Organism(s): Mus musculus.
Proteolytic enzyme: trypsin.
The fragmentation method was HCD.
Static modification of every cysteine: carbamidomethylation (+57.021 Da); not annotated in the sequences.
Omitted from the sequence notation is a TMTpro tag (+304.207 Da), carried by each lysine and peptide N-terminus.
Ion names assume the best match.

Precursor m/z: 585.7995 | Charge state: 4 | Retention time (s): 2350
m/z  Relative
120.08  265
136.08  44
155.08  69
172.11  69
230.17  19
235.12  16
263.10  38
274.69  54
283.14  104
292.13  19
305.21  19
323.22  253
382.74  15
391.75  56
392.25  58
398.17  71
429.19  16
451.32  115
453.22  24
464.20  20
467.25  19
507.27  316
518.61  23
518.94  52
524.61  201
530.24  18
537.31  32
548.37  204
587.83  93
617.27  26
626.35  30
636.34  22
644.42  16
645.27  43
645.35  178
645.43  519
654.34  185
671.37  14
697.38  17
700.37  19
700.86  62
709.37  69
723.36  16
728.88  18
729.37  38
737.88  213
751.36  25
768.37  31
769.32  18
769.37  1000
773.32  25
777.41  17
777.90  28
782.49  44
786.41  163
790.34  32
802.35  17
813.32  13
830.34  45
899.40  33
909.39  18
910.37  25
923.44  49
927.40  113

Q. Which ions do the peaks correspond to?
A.
y1: 451.32
y2: 548.37
y2++: 274.69
y3: 645.43
y3++: 323.22
y4: 782.49
y4++: 391.75
y6++: 537.31
y7++: 587.83
y8++: 645.35
y9++: 709.37
y10++: 737.88
y11++: 786.41
y11+++: 524.61
b1: 392.25
b2: 507.27
b3: 654.34
b4: 769.37
b6: 923.44
y9-H2O++: 700.37
y9-NH3++: 700.86
y10-H2O++: 728.88
y10-NH3++: 729.37
y11-H2O++: 777.41
y11-NH3++: 777.90
b3-H2O: 636.34
b4-H2O: 751.36
a3: 626.35
internal PG: 155.08
internal HP: 235.12
internal DF: 263.10
internal PGQ: 283.14
internal YQ: 292.13
internal DPGQ: 398.17
internal YQH: 429.19
internal TYQH: 530.24
imm. F: 120.08
imm. Y: 136.08
cleaved tag: 305.21

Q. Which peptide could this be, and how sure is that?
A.
#1 SDFDPGQDTYQHPPK (almost certain)

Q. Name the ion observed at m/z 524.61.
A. m/z 524.61 represents y11+++, namely the last 11 residues (PGQDTYQHPPK), charge 3+.